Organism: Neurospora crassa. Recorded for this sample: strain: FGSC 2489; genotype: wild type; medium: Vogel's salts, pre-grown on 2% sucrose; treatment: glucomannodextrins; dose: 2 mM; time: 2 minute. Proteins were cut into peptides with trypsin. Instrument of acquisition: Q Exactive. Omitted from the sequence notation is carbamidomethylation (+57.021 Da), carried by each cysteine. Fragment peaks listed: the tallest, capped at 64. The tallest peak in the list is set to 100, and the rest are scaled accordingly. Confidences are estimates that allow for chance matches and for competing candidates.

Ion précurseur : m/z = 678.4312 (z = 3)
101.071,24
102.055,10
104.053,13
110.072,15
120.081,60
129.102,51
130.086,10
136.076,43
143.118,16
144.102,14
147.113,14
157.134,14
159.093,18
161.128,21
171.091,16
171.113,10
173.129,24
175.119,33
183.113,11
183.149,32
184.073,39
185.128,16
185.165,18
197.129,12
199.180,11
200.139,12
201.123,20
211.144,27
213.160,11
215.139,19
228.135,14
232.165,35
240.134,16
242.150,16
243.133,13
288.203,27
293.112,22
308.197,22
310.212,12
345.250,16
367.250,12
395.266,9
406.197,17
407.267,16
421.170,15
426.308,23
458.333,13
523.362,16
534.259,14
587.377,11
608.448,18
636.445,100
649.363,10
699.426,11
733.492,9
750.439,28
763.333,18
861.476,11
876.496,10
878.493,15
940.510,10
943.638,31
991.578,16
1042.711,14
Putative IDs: no peptide assigned